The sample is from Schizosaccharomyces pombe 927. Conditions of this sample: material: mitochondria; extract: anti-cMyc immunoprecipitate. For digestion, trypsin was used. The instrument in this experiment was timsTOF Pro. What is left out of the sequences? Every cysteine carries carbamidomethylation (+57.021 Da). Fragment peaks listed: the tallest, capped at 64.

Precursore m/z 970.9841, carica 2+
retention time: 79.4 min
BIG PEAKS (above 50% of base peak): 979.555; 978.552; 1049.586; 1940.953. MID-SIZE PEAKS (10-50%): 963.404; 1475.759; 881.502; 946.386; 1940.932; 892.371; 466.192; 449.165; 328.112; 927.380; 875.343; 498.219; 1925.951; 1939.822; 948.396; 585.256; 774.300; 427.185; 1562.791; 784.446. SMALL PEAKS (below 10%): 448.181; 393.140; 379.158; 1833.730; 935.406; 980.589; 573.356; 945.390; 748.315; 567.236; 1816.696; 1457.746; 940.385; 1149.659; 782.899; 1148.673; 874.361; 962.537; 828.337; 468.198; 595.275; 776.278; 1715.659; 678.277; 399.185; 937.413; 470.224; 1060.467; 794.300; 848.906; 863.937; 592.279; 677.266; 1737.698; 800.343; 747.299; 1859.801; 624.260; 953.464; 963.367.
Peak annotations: 573.356 = y4; 784.446 = y6 +PN; 881.502 = y7 +P; 978.552 = y8 +P; 1049.586 = y9 +A; 1148.673 = y10 +V; 1475.759 = y13 +PDD; 1562.791 = y14 +S; 379.158 = b3 +TNY; 466.192 = b4 +S; 678.277 = b6 +PD; 892.371 = b8 +DV; 963.404 = b9 +A; 1060.467 = b10 +P; 1457.746 = y13-H2O; 448.181 = b4-H2O; 449.165 = b4-NH3; 776.278 = b7-NH3; 874.361 = b8-H2O; 875.343 = b8-NH3; 945.390 = b9-H2O; 946.386 = b9-NH3; 935.406 = a9; 1940.953 = parent; 328.112 = internal-PDD; 427.185 = internal-PDDV; 498.219 = internal-PDDVA; 595.275 = internal-PDDVAP
Peptide: TNYSPDDVAPPPNWVLR
Posterior probability: 0.99
Other contenders: none close
Molecular formula: C88H129N23O27; Precursor error: +5.6 ppm; Intensity explained: 60%; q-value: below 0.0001